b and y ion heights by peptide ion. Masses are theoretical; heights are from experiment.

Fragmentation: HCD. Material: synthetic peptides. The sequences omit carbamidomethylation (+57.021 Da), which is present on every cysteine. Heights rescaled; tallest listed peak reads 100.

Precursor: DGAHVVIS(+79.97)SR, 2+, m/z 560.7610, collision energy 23
503.25   100 "y(9)(2+)"
480.22   60 "b(5)"
262.15   48 "y(2)"
381.15   44 "b(4)"
579.29   29 "b(6)"
641.30   28 "y(5)"
740.37   24 "y(6)"
439.22   21 "y(7)(2+)"
429.15   12 "y(3)"
692.37   12 "b(7)"
542.23   9 "y(4)"
175.12   4 "y(1)"
474.74   4 "y(8)(2+)"
173.06   3 "b(2)"
244.09   3 "b(3)"

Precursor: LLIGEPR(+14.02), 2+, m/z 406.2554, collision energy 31
585.34   100 "y(5)"
286.19   68 "y(2)"
472.25   60 "y(4)"
227.18   28 "b(2)"
698.42   14 "y(6)"
189.13   6 "y(1)"
293.17   2 "y(5)(2+)"
415.23   2 "y(3)"

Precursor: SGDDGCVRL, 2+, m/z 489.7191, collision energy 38
604.32   100 "y(5)"
719.35   62 "y(6)"
145.06   61 "b(2)"
834.38   33 "y(7)"
288.20   24 "y(2)"
260.09   23 "b(3)"
387.27   23 "y(3)"
891.40   22 "y(8)"
547.30   20 "y(4)"
132.10   6 "y(1)"
375.11   4 "b(4)"
274.15   1 "y(4)(2+)"

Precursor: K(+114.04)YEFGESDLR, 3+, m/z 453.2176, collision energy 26
490.26   100 "y(4)"
535.25   67 "b(3)"
288.20   66 "y(2)"
676.33   59 "y(6)"
739.34   37 "b(5)"
619.30   31 "y(5)"
403.23   23 "y(3)"
406.21   23 "b(2)"
823.39   21 "y(7)"
682.32   20 "b(4)"
175.12   11 "y(1)"
245.63   11 "y(4)(2+)"
412.20   11 "y(7)(2+)"
868.38   10 "b(6)"
136.07   6 "imm. Y"
592.27   4 "b(9)(2+)"
952.44   4 "y(8)"
370.17   3 "b(5)(2+)"
478.21   3 "b(7)(2+)"
558.25   2 "y(9)(2+)"

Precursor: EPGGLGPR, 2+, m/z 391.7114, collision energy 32
329.19   100 "y(3)"
556.32   89 "y(6)"
442.28   22 "y(4)"
175.12   18 "y(1)"
272.17   14 "y(2)"
499.30   13 "y(5)"
327.19   10 "y(7)(2+)"
221.64   3 "y(4)(2+)"
653.37   3 "y(7)"